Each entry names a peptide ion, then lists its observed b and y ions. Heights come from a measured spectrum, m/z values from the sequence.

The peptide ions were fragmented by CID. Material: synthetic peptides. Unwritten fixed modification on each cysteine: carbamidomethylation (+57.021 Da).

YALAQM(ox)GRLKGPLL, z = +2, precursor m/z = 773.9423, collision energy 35
235.108 (9.2%) b2
245.186 (2.8%) y2
342.239 (9.0%) y3
348.192 (13.3%) b3
398.774 (0.6%) y7^2
399.260 (32.3%) y4
419.229 (6.1%) b4
454.226 (0.8%) b8^2
527.355 (19.3%) y5
547.287 (5.8%) b5
564.832 (5.9%) y10^2
574.816 (6.4%) b10^2
600.350 (25.9%) y11^2
603.327 (7.7%) b11^2
640.439 (11.3%) y6
651.853 (2.2%) b12^2
656.892 (37.9%) y12^2
692.411 (7.3%) y13^2
694.323 (12.7%) b6
708.395 (52.0%) b13^2
751.344 (4.9%) b7
796.540 (2.4%) y7
853.562 (24.2%) y8
907.445 (13.1%) b8
1000.597 (17.9%) y9
1020.530 (23.9%) b9
1128.656 (17.0%) y10
1148.625 (100.0%) b10
1199.693 (9.1%) y11
1205.646 (21.5%) b11
1302.699 (0.3%) b12
1312.777 (2.6%) y12
1415.783 (0.2%) b13

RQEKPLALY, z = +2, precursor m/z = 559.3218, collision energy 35
182.081 (2.6%) y1
271.656 (0.1%) b4^2
285.167 (3.6%) b2
295.165 (8.4%) y2
320.182 (0.9%) b5^2
366.202 (1.0%) y3
376.724 (6.0%) b6^2
412.243 (23.8%) b7^2
414.210 (16.4%) b3
417.242 (0.7%) y7^2
468.785 (100.0%) b8^2
479.286 (0.5%) y4
481.271 (0.1%) y8^2
542.305 (33.7%) b4
576.339 (6.2%) y5
639.357 (1.1%) b5
704.434 (2.0%) y6
752.441 (14.8%) b6
823.478 (18.8%) b7
833.477 (0.8%) y7
936.562 (1.8%) b8
961.535 (0.7%) y8

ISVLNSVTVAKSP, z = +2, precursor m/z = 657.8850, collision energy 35
201.123 (2.2%) b2
203.103 (21.7%) y2
300.192 (5.6%) b3
331.198 (20.1%) y3
351.213 (1.5%) y7^2
402.235 (20.6%) y4
413.276 (6.3%) b4
501.303 (9.3%) y5
508.293 (2.1%) y10^2
527.319 (9.9%) b5
556.837 (14.4%) b11^2
557.827 (4.9%) y11^2
600.353 (100.0%) b12^2
602.351 (24.5%) y6
614.351 (5.5%) b6
701.419 (5.5%) y7
713.419 (7.6%) b7
788.451 (12.9%) y8
814.467 (4.1%) b8
902.494 (20.0%) y9
913.535 (16.5%) b9
984.572 (20.7%) b10
1015.578 (10.8%) y10
1112.667 (60.7%) b11
1114.647 (7.0%) y11
1199.699 (84.2%) b12
1201.679 (3.2%) y12

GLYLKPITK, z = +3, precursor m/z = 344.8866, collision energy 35
147.113 (3.5%) y1
171.113 (12.2%) b2
181.126 (0.4%) y3^2
229.652 (3.1%) y4^2
248.160 (0.8%) y2
288.181 (4.8%) b5^2
293.700 (1.6%) y5^2
334.176 (3.1%) b3
336.708 (12.2%) b6^2
350.242 (2.8%) y6^2
361.245 (0.4%) y3
393.250 (0.7%) b7^2
431.773 (100.0%) y7^2
443.773 (7.5%) b8^2
447.260 (2.0%) b4
458.297 (4.7%) y4
488.315 (5.9%) y8^2
575.355 (2.2%) b5
586.392 (0.8%) y5
672.408 (0.1%) b6
699.476 (0.1%) y6
785.492 (0.1%) b7

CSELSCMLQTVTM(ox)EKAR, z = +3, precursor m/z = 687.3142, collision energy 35
246.156 (1.1%) y2
248.070 (7.1%) b2
252.150 (0.2%) y4^2
374.251 (4.2%) y3
376.192 (5.2%) y6^2
377.113 (13.8%) b3
476.250 (4.9%) y8^2
490.197 (7.3%) b4
503.294 (2.6%) y4
540.279 (6.8%) y9^2
577.229 (2.7%) b5
596.821 (16.4%) y10^2
650.329 (9.1%) y5
662.342 (12.6%) y11^2
737.259 (2.0%) b6
742.357 (24.0%) y12^2
751.377 (5.7%) y6
785.873 (100.0%) y13^2
842.415 (55.6%) y14^2
850.445 (5.7%) y7
868.300 (3.5%) b7
906.936 (61.6%) y15^2
907.893 (18.8%) b15^2
943.412 (2.3%) b16^2
950.452 (16.7%) y16^2
951.493 (8.0%) y8
981.384 (2.0%) b8
1079.551 (3.0%) y9
1109.442 (0.9%) b9
1192.635 (1.5%) y10
1210.490 (1.0%) b10
1323.676 (0.1%) y11
1570.739 (0.1%) y13

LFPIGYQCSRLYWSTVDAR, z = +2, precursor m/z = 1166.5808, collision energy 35
358.213 (2.6%) b3
361.183 (5.5%) y3
460.251 (4.3%) y4
528.318 (6.2%) b5
555.783 (0.7%) y9^2
561.299 (10.2%) y5
611.805 (0.4%) b10^2
648.331 (23.2%) y6
668.348 (3.4%) b11^2
677.349 (5.3%) y11^2
691.381 (10.5%) b6
757.364 (9.1%) y12^2
819.440 (7.3%) b7
821.394 (21.0%) y13^2
834.410 (50.5%) y7
842.919 (1.5%) b13^2
886.435 (11.2%) b14^2
931.436 (19.7%) y15^2
979.471 (21.2%) b8
986.493 (2.6%) b16^2
997.474 (49.2%) y8
1036.505 (100.0%) y17^2
1044.006 (4.6%) b17^2
1066.503 (2.8%) b9
1079.525 (10.3%) b18^2
1110.039 (18.2%) y18^2
1110.558 (51.6%) y9
1222.604 (30.2%) b10
1266.659 (2.7%) y10
1335.688 (15.7%) b11
1353.691 (14.3%) y11
1498.751 (35.1%) b12
1513.722 (13.5%) y12
1684.830 (27.8%) b13
1771.862 (8.0%) b14
1804.844 (1.3%) y14
1861.865 (2.0%) y15
1971.979 (11.3%) b16

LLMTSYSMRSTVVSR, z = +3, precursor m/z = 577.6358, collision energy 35
175.119 (0.7%) y1
181.113 (0.1%) y3^2
227.175 (9.8%) b2
262.151 (1.2%) y2
281.171 (0.2%) y5^2
324.687 (0.2%) y6^2
358.216 (1.7%) b3
361.219 (1.8%) y3
402.738 (0.7%) y7^2
459.264 (2.1%) b4
460.288 (4.5%) y4
468.258 (2.4%) y8^2
511.774 (4.2%) y9^2
542.270 (2.3%) b9^2
546.296 (3.5%) b5
561.336 (3.4%) y5
593.306 (5.8%) y10^2
636.822 (7.9%) y11^2
648.367 (1.5%) y6
685.844 (1.3%) b12^2
687.346 (22.8%) y12^2
709.359 (1.0%) b6
735.378 (1.5%) b13^2
752.866 (100.0%) y13^2
778.894 (0.8%) b14^2
796.391 (0.6%) b7
804.469 (0.2%) y7
809.408 (6.8%) y14^2
927.431 (0.5%) b8
935.509 (0.1%) y8
1022.541 (0.1%) y9
1083.533 (0.1%) b9
1170.565 (0.1%) b10
1271.612 (0.1%) b11
1272.636 (0.1%) y11

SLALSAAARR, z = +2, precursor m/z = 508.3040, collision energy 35
175.119 (33.3%) y1
201.123 (58.0%) b2
272.160 (67.7%) b3
272.669 (67.7%) y5^2
316.185 (11.7%) y6^2
331.220 (3.8%) y2
372.727 (24.1%) y7^2
385.245 (18.0%) b4
402.257 (9.9%) y3
464.788 (12.9%) y9^2
472.277 (5.3%) b5
473.294 (19.2%) y4
543.314 (2.4%) b6
544.331 (19.5%) y5
614.351 (100.0%) b7
631.363 (44.0%) y6
685.388 (2.4%) b8
744.448 (12.1%) y7
815.485 (11.7%) y8
841.489 (76.4%) b9
928.569 (0.1%) y9

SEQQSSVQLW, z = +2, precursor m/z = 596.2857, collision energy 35
205.097 (44.9%) y1
217.082 (2.5%) b2
318.181 (47.7%) y2
345.140 (6.6%) b3
446.240 (76.8%) y3
473.199 (39.8%) b4
545.308 (64.6%) y4
560.231 (56.6%) b5
632.340 (51.9%) y5
647.263 (53.9%) b6
719.372 (45.7%) y6
746.332 (63.4%) b7
847.431 (10.5%) y7
874.390 (49.2%) b8
975.489 (2.1%) y8
987.474 (100.0%) b9
1104.532 (0.2%) y9

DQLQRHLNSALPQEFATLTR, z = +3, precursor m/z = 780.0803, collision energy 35
244.093 (1.1%) b2
245.653 (0.3%) y4^2
276.167 (0.9%) y2
321.172 (0.1%) b5^2
354.706 (0.2%) y6^2
357.177 (0.9%) b3
389.251 (2.2%) y3
389.701 (2.2%) b6^2
419.227 (0.1%) y7^2
446.243 (3.0%) b7^2
483.256 (0.7%) y8^2
485.235 (0.5%) b4
490.298 (4.3%) y4
503.265 (12.6%) b8^2
531.783 (34.6%) y9^2
546.781 (9.7%) b9^2
561.336 (4.7%) y5
582.299 (55.7%) b10^2
588.325 (7.2%) y10^2
623.843 (0.3%) y11^2
638.841 (66.7%) b11^2
641.337 (2.2%) b5
667.359 (0.8%) y12^2
687.368 (3.0%) b12^2
708.404 (10.3%) y6
724.381 (1.2%) y13^2
751.397 (5.2%) b13^2
815.918 (6.9%) b14^2
837.446 (11.1%) y7
889.453 (4.1%) b15^2
891.480 (3.2%) b7
924.971 (4.6%) b16^2
927.503 (2.5%) y16^2
965.505 (5.3%) y8
991.532 (3.1%) y17^2
1005.522 (0.9%) b8
1032.037 (1.4%) b18^2
1048.074 (3.3%) y18^2
1062.558 (100.0%) y9
1082.561 (1.8%) b19^2
1092.554 (0.3%) b9
1112.103 (0.3%) y19^2
1163.592 (4.0%) b10
1175.642 (7.3%) y10
1246.679 (1.4%) y11
1276.676 (24.2%) b11
1333.711 (2.0%) y12
1447.754 (1.2%) y13
1501.787 (0.1%) b13
1560.838 (0.1%) y14

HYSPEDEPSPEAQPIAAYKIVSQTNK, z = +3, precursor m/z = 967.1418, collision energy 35
301.130 (13.0%) b2
362.203 (4.5%) y3
388.162 (6.1%) b3
395.227 (1.3%) y7^2
429.667 (3.6%) b7^2
459.274 (1.4%) y8^2
478.193 (3.5%) b8^2
485.214 (5.8%) b4
490.262 (1.9%) y4
521.709 (3.0%) b9^2
570.236 (2.9%) b10^2
576.325 (2.9%) y10^2
577.294 (13.2%) y5
611.843 (8.7%) y11^2
614.257 (3.1%) b5
634.757 (6.4%) b11^2
670.276 (3.3%) b12^2
676.362 (9.2%) y6
716.912 (24.7%) y13^2
729.284 (20.1%) b6
734.305 (3.8%) b13^2
780.941 (7.0%) y14^2
789.446 (14.3%) y7
816.459 (10.7%) y15^2
839.373 (2.5%) b15^2
858.326 (27.5%) b7
874.892 (13.5%) b16^2
880.981 (4.6%) y16^2
910.410 (3.8%) b17^2
917.541 (11.9%) y8
929.507 (15.3%) y17^2
1021.549 (40.3%) y19^2
1042.411 (20.3%) b9
1055.990 (3.1%) b19^2
1080.605 (12.8%) y9
1086.071 (36.6%) y20^2
1112.531 (9.4%) b20^2
1139.464 (2.8%) b10
1143.584 (8.5%) y21^2
1151.642 (11.0%) y10
1162.066 (15.6%) b21^2
1205.582 (6.5%) b22^2
1208.106 (5.9%) y22^2
1222.679 (10.4%) y11
1256.632 (100.0%) y23^2
1268.507 (9.7%) b11
1269.611 (3.5%) b23^2
1300.148 (94.3%) y24^2
1335.763 (3.0%) y12
1339.544 (5.9%) b12
1377.156 (7.6%) b25^2
1432.816 (31.7%) y13
1467.602 (27.0%) b13
1560.874 (4.0%) y14
1631.911 (3.1%) y15
1677.739 (3.1%) b15
1748.776 (1.5%) b16
1760.954 (1.2%) y16
1819.813 (2.2%) b17
1858.007 (2.6%) y17

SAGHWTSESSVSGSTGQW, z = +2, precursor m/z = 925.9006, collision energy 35
333.156 (5.3%) y2
353.157 (2.2%) b4
390.177 (5.0%) y3
472.199 (0.8%) b9^2
491.225 (9.8%) y4
539.236 (5.3%) b5
565.249 (0.3%) b11^2
578.257 (9.1%) y5
635.278 (19.4%) y6
637.276 (0.6%) b13^2
640.284 (15.9%) b6
680.792 (1.5%) b14^2
722.310 (91.7%) y7
727.316 (7.1%) b7
731.316 (1.6%) b15^2
759.826 (4.3%) b16^2
818.355 (2.1%) y15^2
821.379 (14.6%) y8
823.856 (71.2%) b17^2
846.866 (11.3%) y16^2
856.358 (33.0%) b8
882.385 (1.8%) y17^2
908.411 (34.6%) y9
943.390 (17.9%) b9
995.443 (24.1%) y10
1030.422 (13.0%) b10
1124.485 (5.4%) y11
1129.491 (100.0%) b11
1211.517 (14.8%) y12
1216.523 (47.4%) b12
1273.544 (13.9%) b13
1312.565 (6.3%) y13
1360.576 (21.8%) b14
1461.624 (16.3%) b15
1498.645 (2.7%) y14
1518.646 (9.1%) b16
1635.703 (0.1%) y15
1646.704 (1.8%) b17

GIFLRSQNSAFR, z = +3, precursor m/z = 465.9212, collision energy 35
171.113 (6.0%) b2
175.119 (0.1%) y1
197.116 (0.6%) y3^2
240.632 (0.1%) y4^2
294.187 (0.5%) b5^2
297.653 (0.9%) y5^2
318.181 (3.3%) b3
322.187 (1.2%) y2
361.683 (0.3%) y6^2
393.224 (3.8%) y3
401.732 (3.6%) b7^2
405.199 (2.5%) y7^2
431.265 (1.4%) b4
458.754 (1.1%) b8^2
480.257 (2.6%) y4
483.249 (7.3%) y8^2
502.270 (2.8%) b9^2
537.788 (0.5%) b10^2
539.791 (15.7%) y9^2
587.366 (1.3%) b5
594.299 (4.1%) y5
611.322 (0.1%) b11^2
613.325 (100.0%) y10^2
669.867 (0.3%) y11^2
674.398 (0.3%) b6
722.358 (0.1%) y6
802.457 (0.6%) b7
809.390 (0.5%) y7
916.500 (0.1%) b8

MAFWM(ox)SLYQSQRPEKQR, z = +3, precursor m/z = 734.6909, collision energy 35
216.140 (0.3%) y3^2
280.661 (1.6%) y4^2
303.178 (2.4%) y2
329.188 (2.2%) y5^2
350.153 (7.5%) b3
407.238 (4.3%) y6^2
431.272 (4.2%) y3
471.267 (3.2%) y7^2
514.783 (14.9%) y8^2
536.233 (10.5%) b4
560.315 (4.8%) y4
578.813 (13.4%) y9^2
657.368 (14.9%) y5
660.344 (50.1%) y10^2
683.268 (20.8%) b5
716.886 (84.0%) y11^2
760.402 (100.0%) y12^2
770.300 (4.9%) b6
773.352 (9.5%) b12^2
813.469 (3.1%) y6
833.920 (59.9%) y13^2
883.384 (5.9%) b7
886.400 (8.4%) b14^2
926.960 (54.6%) y14^2
941.528 (3.1%) y7
950.448 (4.0%) b15^2
1000.494 (34.3%) y15^2
1014.477 (5.3%) b16^2
1028.560 (10.7%) y8
1036.013 (15.6%) y16^2
1046.447 (3.5%) b8
1156.618 (1.9%) y9
1174.506 (2.7%) b9
1261.538 (0.7%) b10
1319.682 (0.5%) y10
1389.597 (0.2%) b11